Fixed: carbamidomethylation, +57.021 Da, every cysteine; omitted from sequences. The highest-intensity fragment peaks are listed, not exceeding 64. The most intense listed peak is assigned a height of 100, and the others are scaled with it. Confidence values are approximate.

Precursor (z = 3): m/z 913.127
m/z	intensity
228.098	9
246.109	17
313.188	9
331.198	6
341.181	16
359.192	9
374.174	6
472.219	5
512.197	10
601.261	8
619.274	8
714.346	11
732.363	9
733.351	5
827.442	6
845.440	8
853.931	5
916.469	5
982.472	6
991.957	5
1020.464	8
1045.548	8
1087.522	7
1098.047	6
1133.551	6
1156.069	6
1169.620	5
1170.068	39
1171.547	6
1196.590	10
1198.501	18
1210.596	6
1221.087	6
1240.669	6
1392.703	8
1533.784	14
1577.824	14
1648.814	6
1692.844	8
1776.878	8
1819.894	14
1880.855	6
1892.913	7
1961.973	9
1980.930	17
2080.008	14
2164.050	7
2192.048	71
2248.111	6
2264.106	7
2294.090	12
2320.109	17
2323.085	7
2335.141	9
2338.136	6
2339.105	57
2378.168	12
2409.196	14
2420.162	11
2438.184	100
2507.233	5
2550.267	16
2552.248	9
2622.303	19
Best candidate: SGTIMELLAEDGKPVSVDTPLFVIAP with a calcium ion in place of two protons (+37.947 Da) (unlocalised)
Confidence: 90%
Also possible: nothing close
Neutral mass: 2736.359 Da
Identified fragments:
m/z 2438.184: b23
m/z 2192.048: b21
m/z 2339.105: b22
m/z 1170.068: b22++
m/z 2622.303: b25
m/z 246.109: b3
m/z 341.181: b4-H2O
m/z 1577.824: y15
m/z 714.346: b7-H2O
m/z 2420.162: b23-H2O
m/z 1196.590: y11
m/z 732.363: b7
m/z 228.098: b3-H2O
m/z 359.192: b4
m/z 845.440: b8
m/z 601.261: b6-H2O
m/z 1692.844: y16
m/z 619.274: b6
m/z 1392.703: y13
m/z 1087.522: b21-H2O++
m/z 1892.913: y18
m/z 2164.050: a21
m/z 1210.596: b23-H2O++
m/z 331.198: a4
m/z 827.442: b8-H2O
m/z 374.174: IME internal
m/z 1880.855: b18
m/z 2248.111: y21
m/z 472.219: b5-H2O
m/z 916.469: b9

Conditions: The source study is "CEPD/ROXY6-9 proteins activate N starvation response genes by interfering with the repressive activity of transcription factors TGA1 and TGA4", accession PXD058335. Species of origin: Arabidopsis thaliana. Conditions of this sample: strain: Col-0; material: root; treatment: biotin 150 µM, 1 h; extract: streptavidin pull-down of biotinylated proteins. Protease for the digest: trypsin. Instrument | Q Exactive HF. Peaks come from MaxQuant's processed lists, in which most multiply charged fragments are given as 1+.